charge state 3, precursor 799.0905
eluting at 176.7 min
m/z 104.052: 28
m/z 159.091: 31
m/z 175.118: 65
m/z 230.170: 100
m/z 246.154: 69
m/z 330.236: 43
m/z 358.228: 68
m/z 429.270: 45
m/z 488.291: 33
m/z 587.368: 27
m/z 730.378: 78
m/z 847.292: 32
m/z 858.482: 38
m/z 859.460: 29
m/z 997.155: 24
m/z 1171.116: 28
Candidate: [TMT6plex]-QAWDQMMSTLK[TMT6plex]ELEAR [high]
Modified residues: a TMT 6/10/11-plex tag on the N-terminus and a TMT 6/10/11-plex tag on K11
Elemental formula: C98[13C]8H173N25[15N]2O31S2
Monoisotopic mass: 2394.2441 Da
Precursor mass error: +2.3 ppm
Protein: Myb-binding protein 1A (Mybbp1a, Q7TPV4)
Protein positions: 569-584
Observed mass: 2394.250 Da
Order not shown by the fragments: W3-D4, Q5-E12, L13-E14
Fragment ions:
m/z 104.052: 28 immonium M
m/z 159.091: 31 immonium W
m/z 175.118: 65 y1
m/z 230.170: 100 intact tag
m/z 246.154: 69 y2
m/z 330.236: 43 a1
m/z 358.228: 68 b1
m/z 429.270: 45 b2
m/z 488.291: 33 y4
m/z 587.368: 27 a3
m/z 730.378: 78 b4
m/z 847.292: 32 ?
m/z 858.482: 38 ?
m/z 859.460: 29 ?
m/z 997.155: 24 ?
m/z 1171.116: 28 ?

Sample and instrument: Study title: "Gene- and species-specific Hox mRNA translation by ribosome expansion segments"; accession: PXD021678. Source organism: Mus musculus. Conditions of this sample: strain: FVB; material: embryo lysate; time: embryonic day 11.5; extract: 4xS1m aptamer RNA pulldown, RNase A eluate. Protein digestion was performed with trypsin. Instrument used: LTQ Orbitrap Elite. Fragmentation used: HCD.